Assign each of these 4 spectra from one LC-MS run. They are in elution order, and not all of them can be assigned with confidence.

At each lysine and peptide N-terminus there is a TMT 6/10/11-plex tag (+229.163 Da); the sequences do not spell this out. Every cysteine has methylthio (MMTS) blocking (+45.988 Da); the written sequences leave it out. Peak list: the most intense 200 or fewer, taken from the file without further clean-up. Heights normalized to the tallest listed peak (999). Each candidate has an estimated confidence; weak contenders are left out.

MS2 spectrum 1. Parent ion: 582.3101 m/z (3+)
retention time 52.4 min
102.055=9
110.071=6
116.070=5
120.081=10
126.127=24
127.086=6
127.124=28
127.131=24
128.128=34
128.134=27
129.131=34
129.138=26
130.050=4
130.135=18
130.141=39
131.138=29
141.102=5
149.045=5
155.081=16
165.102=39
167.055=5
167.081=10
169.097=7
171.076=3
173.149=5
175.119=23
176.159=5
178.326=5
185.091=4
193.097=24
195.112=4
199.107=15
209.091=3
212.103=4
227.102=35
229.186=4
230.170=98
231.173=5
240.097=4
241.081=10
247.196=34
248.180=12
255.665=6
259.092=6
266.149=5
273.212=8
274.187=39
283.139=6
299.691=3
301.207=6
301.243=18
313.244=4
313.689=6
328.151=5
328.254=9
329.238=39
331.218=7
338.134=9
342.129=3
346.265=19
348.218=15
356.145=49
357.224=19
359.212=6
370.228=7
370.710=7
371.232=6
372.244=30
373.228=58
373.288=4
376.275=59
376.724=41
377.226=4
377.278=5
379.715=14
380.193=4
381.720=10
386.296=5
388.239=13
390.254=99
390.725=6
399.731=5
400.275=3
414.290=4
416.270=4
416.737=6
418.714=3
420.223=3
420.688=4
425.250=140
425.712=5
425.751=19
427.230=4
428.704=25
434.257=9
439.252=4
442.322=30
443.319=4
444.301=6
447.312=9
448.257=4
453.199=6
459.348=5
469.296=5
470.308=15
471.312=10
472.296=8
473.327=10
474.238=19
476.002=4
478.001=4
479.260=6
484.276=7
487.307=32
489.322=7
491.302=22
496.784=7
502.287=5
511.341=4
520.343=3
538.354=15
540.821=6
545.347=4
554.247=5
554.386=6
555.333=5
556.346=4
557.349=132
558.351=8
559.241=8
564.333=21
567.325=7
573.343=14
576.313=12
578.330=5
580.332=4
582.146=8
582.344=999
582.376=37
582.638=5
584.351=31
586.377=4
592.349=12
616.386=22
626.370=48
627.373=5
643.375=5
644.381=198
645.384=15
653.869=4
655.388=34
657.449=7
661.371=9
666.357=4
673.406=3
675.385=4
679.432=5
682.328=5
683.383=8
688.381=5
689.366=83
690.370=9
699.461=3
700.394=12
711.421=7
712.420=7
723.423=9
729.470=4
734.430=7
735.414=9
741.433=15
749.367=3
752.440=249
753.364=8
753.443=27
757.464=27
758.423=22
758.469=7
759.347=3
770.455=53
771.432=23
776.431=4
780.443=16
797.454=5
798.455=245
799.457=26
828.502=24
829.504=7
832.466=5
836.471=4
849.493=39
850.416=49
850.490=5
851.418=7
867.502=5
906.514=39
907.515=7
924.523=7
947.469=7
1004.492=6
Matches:
- VLDSPGPPANIT[+79.9663]VR	0.99
Formula: C71[13C]4H127N19[15N]O25P; Calculated mass: 1743.9123 Da; Error: -2.2 ppm; Explained intensity: 47%; Backbone bonds with an ion: 11 of 13; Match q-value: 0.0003; From protein: Titin (Ttn, A2ASS6); Position in protein: 28063-28076; Neutral mass: 1743.908 Da; Residues whose order the peaks leave open: N10-T12
Matched peaks:
175.119 y1
274.187 y2
682.328 y5
753.364 y6
850.416 y7
425.712 y7++
947.469 y8
474.238 y8++
1004.492 y9
329.238 b1
442.322 b2
557.349 b3
644.381 b4
741.433 b5
798.455 b6
357.224 y3-H3PO4
470.308 y4-H3PO4
584.351 y5-H3PO4
655.388 y6-H3PO4
752.440 y7-H3PO4
376.724 y7-H3PO4++
849.493 y8-H3PO4
425.250 y8-H3PO4++
906.514 y9-H3PO4
502.287 y10-H3PO4++
626.370 b4-H2O
723.423 b5-H2O
780.443 b6-H2O
301.243 a1
616.386 a4
770.455 a6
127.086 PG-CO internal
141.102 PA-CO internal
155.081 PG internal
167.081 SP-H2O internal
169.097 PA internal
185.091 SP internal
195.112 PP internal
266.149 PPA internal
283.139 PAN internal
380.193 PPAN internal
420.223 PGPPA internal
230.170 intact tag
126.127 tag reporter
127.124 tag reporter
127.131 tag reporter
128.128 tag reporter
128.134 tag reporter
129.131 tag reporter
129.138 tag reporter
130.135 tag reporter
130.141 tag reporter
131.138 tag reporter
231.173 intact tag isotope
377.226 y7-H3PO4++ isotope
425.751 y8-H3PO4++ isotope
558.351 b3 isotope
627.373 b4-H2O isotope
645.384 b4 isotope
753.443 y7-H3PO4 isotope
799.457 b6 isotope
850.490 y8-H3PO4 isotope
851.418 y7 isotope
907.515 y9-H3PO4 isotope

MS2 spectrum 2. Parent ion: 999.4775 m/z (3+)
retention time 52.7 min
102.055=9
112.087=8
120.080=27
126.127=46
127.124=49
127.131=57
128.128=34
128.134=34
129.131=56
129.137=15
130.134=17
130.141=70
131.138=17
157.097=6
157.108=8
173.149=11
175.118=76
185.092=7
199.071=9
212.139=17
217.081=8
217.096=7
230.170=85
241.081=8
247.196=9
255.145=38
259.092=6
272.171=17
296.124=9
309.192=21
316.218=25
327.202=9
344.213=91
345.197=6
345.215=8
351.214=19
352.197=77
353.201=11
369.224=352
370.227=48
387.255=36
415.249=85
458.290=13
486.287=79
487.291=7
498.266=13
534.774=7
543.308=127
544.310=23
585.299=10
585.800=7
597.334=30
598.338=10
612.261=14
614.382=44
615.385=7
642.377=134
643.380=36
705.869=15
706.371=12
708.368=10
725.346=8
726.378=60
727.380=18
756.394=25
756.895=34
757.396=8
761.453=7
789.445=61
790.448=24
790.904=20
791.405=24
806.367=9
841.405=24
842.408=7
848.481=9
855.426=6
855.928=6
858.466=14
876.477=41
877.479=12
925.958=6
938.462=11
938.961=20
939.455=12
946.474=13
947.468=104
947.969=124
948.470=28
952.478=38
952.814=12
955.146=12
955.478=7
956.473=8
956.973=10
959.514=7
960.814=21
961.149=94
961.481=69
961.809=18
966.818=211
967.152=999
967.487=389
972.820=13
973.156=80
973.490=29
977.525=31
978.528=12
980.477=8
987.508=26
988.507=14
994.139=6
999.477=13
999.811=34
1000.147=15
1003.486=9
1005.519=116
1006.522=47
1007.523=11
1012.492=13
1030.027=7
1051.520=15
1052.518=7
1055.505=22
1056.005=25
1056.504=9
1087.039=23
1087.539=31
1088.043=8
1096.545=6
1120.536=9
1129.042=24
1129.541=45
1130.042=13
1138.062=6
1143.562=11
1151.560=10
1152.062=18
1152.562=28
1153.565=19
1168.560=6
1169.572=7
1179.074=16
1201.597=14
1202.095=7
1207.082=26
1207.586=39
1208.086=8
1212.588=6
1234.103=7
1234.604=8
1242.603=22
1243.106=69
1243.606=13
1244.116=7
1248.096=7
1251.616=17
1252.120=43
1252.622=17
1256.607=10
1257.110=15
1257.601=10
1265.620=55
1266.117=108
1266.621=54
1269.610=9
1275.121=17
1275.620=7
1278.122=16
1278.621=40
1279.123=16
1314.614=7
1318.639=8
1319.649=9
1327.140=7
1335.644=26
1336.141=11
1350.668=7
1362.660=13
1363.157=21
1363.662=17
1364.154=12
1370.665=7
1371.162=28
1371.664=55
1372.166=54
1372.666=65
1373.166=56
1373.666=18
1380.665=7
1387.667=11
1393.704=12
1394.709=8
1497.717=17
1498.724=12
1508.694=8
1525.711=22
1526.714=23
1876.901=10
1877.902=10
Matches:
- NAAGVFSEPSES[+79.9663]TGAITARDEVEPPR	0.80
- NAAGVFSEPS[+79.9663]ESTGAITARDEVEPPR	0.15
From protein: Titin (Ttn, A2ASS6); Position in protein: 24306-24331; Neutral mass: 2995.411 Da
Matched peaks under the best match:
175.118 y1
272.171 y2
369.224 y3
498.266 y4
597.334 y5
726.378 y6
841.405 y7
534.774 y9++
585.299 y10++
705.869 y13++
756.394 y14++
344.213 b1
415.249 b2
486.287 b3
543.308 b4
642.377 b5
789.445 b6
876.477 b7
1005.519 b8
1318.639 b11
1314.614 b23++
157.108 y1-H2O
255.145 y2-NH3
351.214 y3-H2O
352.197 y3-NH3
708.368 y6-H2O
980.477 y8-NH3
1051.520 y9-NH3
1393.704 y13-NH3
790.904 y15-H3PO4++
855.426 y16-H3PO4++
947.468 y18-H3PO4++
1055.505 y20-H3PO4++
1129.042 y21-H3PO4++
1207.082 y23-H3PO4++
1242.603 y24-H3PO4++
1278.122 y25-H3PO4++
858.466 b7-H2O
987.508 b8-H2O
1387.667 b12-H3PO4
1087.039 b20-H3PO4++
1265.620 b23-H3PO4++
1362.660 b25-H3PO4++
316.218 a1
387.255 a2
458.290 a3
614.382 a5
761.453 a6
848.481 a7
977.525 a8
966.818 precursor-H3PO4+++
999.477 precursor+++
157.097 GV internal
185.092 PS internal
199.071 SE-H2O internal
217.081 SE internal
102.055 E immonium
112.087 R-NH3 immonium
120.080 F immonium
230.170 intact tag
126.127 tag reporter
127.124 tag reporter
127.131 tag reporter
128.128 tag reporter
128.134 tag reporter
129.131 tag reporter
129.137 tag reporter
130.134 tag reporter
130.141 tag reporter
131.138 tag reporter
345.215 b1 isotope
353.201 y3-NH3 isotope
370.227 y3 isotope
487.291 b3 isotope
544.310 b4 isotope
585.800 y10++ isotope
598.338 y5 isotope
615.385 a5 isotope
643.380 b5 isotope
706.371 y13++ isotope
727.380 y6 isotope
756.895 y14++ isotope
757.396 y14++ 2nd isotope
790.448 b6 isotope
791.405 y15-H3PO4++ isotope
842.408 y7 isotope
855.928 y16-H3PO4++ isotope
877.479 b7 isotope
947.969 y18-H3PO4++ isotope
948.470 y18-H3PO4++ 2nd isotope
978.528 a8 isotope
988.507 b8-H2O isotope
999.811 precursor+++ isotope
1000.147 precursor+++ 2nd isotope
1006.522 b8 isotope
1007.523 b8 2nd isotope
1052.518 y9-NH3 isotope
1056.005 y20-H3PO4++ isotope
1056.504 y20-H3PO4++ 2nd isotope
1087.539 b20-H3PO4++ isotope
1088.043 b20-H3PO4++ 2nd isotope
1129.541 y21-H3PO4++ isotope
1130.042 y21-H3PO4++ 2nd isotope
1207.586 y23-H3PO4++ isotope
1208.086 y23-H3PO4++ 2nd isotope
1266.117 b23-H3PO4++ isotope
1266.621 b23-H3PO4++ 2nd isotope
1278.621 y25-H3PO4++ isotope
1279.123 y25-H3PO4++ 2nd isotope
1319.649 b11 isotope
1363.157 b25-H3PO4++ isotope
1363.662 b25-H3PO4++ 2nd isotope
1364.154 b25-H3PO4++ 3rd isotope
1394.709 y13-NH3 isotope

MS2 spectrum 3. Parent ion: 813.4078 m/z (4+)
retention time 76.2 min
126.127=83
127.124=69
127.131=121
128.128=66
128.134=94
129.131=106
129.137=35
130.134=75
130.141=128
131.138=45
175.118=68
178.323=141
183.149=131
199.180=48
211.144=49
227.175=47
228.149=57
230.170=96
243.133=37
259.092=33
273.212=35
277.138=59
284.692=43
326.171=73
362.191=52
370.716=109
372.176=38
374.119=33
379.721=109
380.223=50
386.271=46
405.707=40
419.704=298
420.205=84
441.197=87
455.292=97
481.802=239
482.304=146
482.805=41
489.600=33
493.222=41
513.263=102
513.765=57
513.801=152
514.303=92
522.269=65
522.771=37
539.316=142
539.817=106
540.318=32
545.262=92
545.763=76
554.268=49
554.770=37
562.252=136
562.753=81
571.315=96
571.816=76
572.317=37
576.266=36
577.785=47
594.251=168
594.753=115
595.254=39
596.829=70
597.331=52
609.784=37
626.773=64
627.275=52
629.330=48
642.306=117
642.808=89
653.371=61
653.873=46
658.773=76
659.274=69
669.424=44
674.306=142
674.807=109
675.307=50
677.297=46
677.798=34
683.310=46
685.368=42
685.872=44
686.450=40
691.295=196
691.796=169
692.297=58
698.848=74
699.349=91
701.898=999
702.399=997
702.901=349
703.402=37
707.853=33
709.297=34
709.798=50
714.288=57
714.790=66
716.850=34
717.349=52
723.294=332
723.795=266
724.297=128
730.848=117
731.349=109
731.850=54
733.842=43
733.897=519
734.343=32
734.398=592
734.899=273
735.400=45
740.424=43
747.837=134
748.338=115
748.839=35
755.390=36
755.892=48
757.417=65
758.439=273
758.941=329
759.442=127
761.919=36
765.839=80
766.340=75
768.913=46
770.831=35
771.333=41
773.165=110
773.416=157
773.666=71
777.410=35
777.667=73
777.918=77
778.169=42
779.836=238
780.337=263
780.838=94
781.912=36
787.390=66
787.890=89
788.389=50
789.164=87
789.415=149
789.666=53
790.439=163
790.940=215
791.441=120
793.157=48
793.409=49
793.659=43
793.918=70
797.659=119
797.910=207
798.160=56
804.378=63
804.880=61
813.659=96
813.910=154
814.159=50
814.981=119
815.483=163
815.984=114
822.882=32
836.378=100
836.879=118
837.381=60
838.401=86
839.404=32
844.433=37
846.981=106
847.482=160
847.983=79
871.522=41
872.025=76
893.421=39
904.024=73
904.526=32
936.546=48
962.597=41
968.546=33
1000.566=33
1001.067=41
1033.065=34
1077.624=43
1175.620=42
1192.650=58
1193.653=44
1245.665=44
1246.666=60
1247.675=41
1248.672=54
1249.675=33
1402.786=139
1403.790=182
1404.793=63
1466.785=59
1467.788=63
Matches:
- RS[+79.9663]LGDM[+15.9949]SDEELLLPIDDYLAM[+15.9949]KR	0.99
Formula: C131[13C]8H231N32[15N]2O48PS2; Calculated mass: 3249.6068 Da; Error: -1.5 ppm; Explained intensity: 68%; Backbone bonds with an ion: 15 of 22; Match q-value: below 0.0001; From protein: Titin (Ttn, A2ASS6); Position in protein: 33874-33896; Neutral mass: 3249.602 Da; Residues whose order the peaks leave open: L3-G4, S7-D8, I15-D16, Y18-K22
Matched peaks:
175.118 y1
513.801 y6++
571.315 y7++
685.368 y9++
1466.785 y10
733.897 y10++
489.600 y10+++
790.439 y11++
846.981 y12++
386.271 b1
277.138 b2++
362.191 b4++
838.401 b5
419.704 b5++
493.222 b6++
594.251 b8++
658.773 b9++
723.294 b10++
779.836 b11++
836.378 b12++
686.450 y4-CH4SO
962.597 y6-CH4SO
481.802 y6-CH4SO++
1077.624 y7-CH4SO
539.316 y7-CH4SO++
1192.650 y8-CH4SO
653.371 y9-CH4SO++
1402.786 y10-CH4SO
701.898 y10-CH4SO++
758.439 y11-CH4SO++
814.981 y12-CH4SO++
455.292 b2-H3PO4
228.149 b2-H3PO4++
284.692 b3-H3PO4++
740.424 b5-H3PO4
370.716 b5-H3PO4++
545.262 b8-H3PO4++
609.784 b9-H3PO4++
674.306 b10-H3PO4++
714.288 b10-H2O++
730.848 b11-H3PO4++
770.831 b11-H2O++
787.390 b12-H3PO4++
326.171 PID internal
372.176 EEL internal
374.119 DEE internal
441.197 PIDD internal
717.349 PIDDYL internal
230.170 intact tag
126.127 tag reporter
127.124 tag reporter
127.131 tag reporter
128.128 tag reporter
128.134 tag reporter
129.131 tag reporter
129.137 tag reporter
130.134 tag reporter
130.141 tag reporter
131.138 tag reporter
420.205 b5++ isotope
482.304 y6-CH4SO++ isotope
482.805 y6-CH4SO++ 2nd isotope
514.303 y6++ isotope
539.817 y7-CH4SO++ isotope
540.318 y7-CH4SO++ 2nd isotope
545.763 b8-H3PO4++ isotope
571.816 y7++ isotope
572.317 y7++ 2nd isotope
594.753 b8++ isotope
595.254 b8++ 2nd isotope
653.873 y9-CH4SO++ isotope
659.274 b9++ isotope
674.807 b10-H3PO4++ isotope
675.307 b10-H3PO4++ 2nd isotope
685.872 y9++ isotope
702.399 y10-CH4SO++ isotope
702.901 y10-CH4SO++ 2nd isotope
703.402 y10-CH4SO++ 3rd isotope
714.790 b10-H2O++ isotope
723.795 b10++ isotope
724.297 b10++ 2nd isotope
731.349 b11-H3PO4++ isotope
731.850 b11-H3PO4++ 2nd isotope
734.398 y10++ isotope
734.899 y10++ 2nd isotope
735.400 y10++ 3rd isotope
758.941 y11-CH4SO++ isotope
759.442 y11-CH4SO++ 2nd isotope
771.333 b11-H2O++ isotope
780.337 b11++ isotope
780.838 b11++ 2nd isotope
787.890 b12-H3PO4++ isotope
788.389 b12-H3PO4++ 2nd isotope
790.940 y11++ isotope
791.441 y11++ 2nd isotope
815.483 y12-CH4SO++ isotope
815.984 y12-CH4SO++ 2nd isotope
836.879 b12++ isotope
837.381 b12++ 2nd isotope
839.404 b5 isotope
847.482 y12++ isotope
847.983 y12++ 2nd isotope
1193.653 y8-CH4SO isotope
1403.790 y10-CH4SO isotope
1404.793 y10-CH4SO 2nd isotope
1467.788 y10 isotope

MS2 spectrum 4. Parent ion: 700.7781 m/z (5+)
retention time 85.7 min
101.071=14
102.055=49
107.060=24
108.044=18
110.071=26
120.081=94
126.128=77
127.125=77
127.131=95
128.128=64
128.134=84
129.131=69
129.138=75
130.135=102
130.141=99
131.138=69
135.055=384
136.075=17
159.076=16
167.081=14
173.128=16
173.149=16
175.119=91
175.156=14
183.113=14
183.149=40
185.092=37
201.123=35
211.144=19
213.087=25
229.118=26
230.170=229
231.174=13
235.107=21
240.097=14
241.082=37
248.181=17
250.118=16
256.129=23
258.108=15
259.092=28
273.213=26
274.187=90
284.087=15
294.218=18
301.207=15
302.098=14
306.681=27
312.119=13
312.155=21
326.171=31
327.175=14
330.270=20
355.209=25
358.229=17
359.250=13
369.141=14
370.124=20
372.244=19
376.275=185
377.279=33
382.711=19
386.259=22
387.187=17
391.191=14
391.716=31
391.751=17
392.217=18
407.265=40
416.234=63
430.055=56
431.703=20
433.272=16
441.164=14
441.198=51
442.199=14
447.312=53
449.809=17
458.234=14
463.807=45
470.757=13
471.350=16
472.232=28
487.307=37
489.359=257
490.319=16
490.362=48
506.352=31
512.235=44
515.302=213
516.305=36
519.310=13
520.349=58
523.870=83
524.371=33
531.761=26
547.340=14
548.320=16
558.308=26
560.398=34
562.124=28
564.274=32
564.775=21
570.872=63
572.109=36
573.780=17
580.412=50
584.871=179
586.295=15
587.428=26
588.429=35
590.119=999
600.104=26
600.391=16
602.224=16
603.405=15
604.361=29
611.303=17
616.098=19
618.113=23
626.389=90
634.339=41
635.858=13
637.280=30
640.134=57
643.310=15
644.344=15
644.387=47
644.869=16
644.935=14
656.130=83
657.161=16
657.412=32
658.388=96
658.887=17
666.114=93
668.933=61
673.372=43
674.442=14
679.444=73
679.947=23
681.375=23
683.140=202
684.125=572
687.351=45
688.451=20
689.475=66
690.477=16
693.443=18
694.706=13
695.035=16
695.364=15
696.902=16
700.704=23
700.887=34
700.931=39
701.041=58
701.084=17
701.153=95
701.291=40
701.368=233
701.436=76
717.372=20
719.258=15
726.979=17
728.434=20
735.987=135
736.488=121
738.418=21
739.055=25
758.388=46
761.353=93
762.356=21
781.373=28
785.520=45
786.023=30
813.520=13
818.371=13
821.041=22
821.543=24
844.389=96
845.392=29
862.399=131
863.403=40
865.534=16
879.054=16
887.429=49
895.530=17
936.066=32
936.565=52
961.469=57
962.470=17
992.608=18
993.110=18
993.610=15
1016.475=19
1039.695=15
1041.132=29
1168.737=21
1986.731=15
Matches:
- GEVPCTVTTASPLDDAVLS[+79.9663]ELKTVLK	0.99
Formula: C142[13C]12H263N31[15N]3O50PS2; Calculated mass: 3498.8575 Da; Error: -1.0 ppm; Explained intensity: 37%; Backbone bonds with an ion: 13 of 25; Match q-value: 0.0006; From protein: ATP synthase peripheral stalk subunit OSCP, mitochondrial (Atp5po, Q9DB20); Position in protein: 137-162; Neutral mass: 3498.854 Da; Residues whose order the peaks leave open: G1-E2, P4-C5, T8-L18
Matched peaks:
376.275 y1
489.359 y2
588.429 y3
689.475 y4
523.870 y5++
580.412 y6++
644.935 y7++
728.434 y8++
416.234 b2
515.302 b3
761.353 b5
862.399 b6
961.469 b7
359.250 y1-NH3
471.350 y2-H2O
679.444 y8-H3PO4++
735.987 y9-H3PO4++
785.520 y10-H3PO4++
821.041 y11-H3PO4++
936.066 y13-H3PO4++
992.608 y14-H3PO4++
1041.132 y15-H3PO4++
844.389 b6-H2O
487.307 a3
256.129 ASP internal
302.098 DDA internal
326.171 EVP internal
441.198 PLDD internal
512.235 PLDDA internal
600.391 ELK internal
611.303 PLDDAV internal
701.436 ELKT internal
102.055 E immonium
230.170 intact tag
126.128 tag reporter
127.125 tag reporter
127.131 tag reporter
128.128 tag reporter
128.134 tag reporter
129.131 tag reporter
129.138 tag reporter
130.135 tag reporter
130.141 tag reporter
131.138 tag reporter
231.174 intact tag isotope
327.175 EVP internal isotope
377.279 y1 isotope
442.199 PLDD internal isotope
490.362 y2 isotope
516.305 b3 isotope
524.371 y5++ isotope
679.947 y8-H3PO4++ isotope
690.477 y4 isotope
736.488 y9-H3PO4++ isotope
762.356 b5 isotope
786.023 y10-H3PO4++ isotope
821.543 y11-H3PO4++ isotope
845.392 b6-H2O isotope
863.403 b6 isotope
936.565 y13-H3PO4++ isotope
962.470 b7 isotope
993.110 y14-H3PO4++ isotope
993.610 y14-H3PO4++ 2nd isotope

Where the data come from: Source species: Mus musculus. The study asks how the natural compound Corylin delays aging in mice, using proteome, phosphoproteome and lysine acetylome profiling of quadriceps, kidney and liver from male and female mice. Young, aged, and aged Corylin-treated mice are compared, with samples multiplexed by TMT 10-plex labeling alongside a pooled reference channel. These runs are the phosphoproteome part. Conditions of this sample: strain: C57BL/6J; material: quadriceps muscle; extract: TiO2 phosphopeptide enrichment (acetyl-lysine flow-through); sex: female; mixed groups: young, aged, aged + Corylin, pooled reference. Digestion of the proteins employed trypsin. The instrument was Orbitrap Fusion Lumos.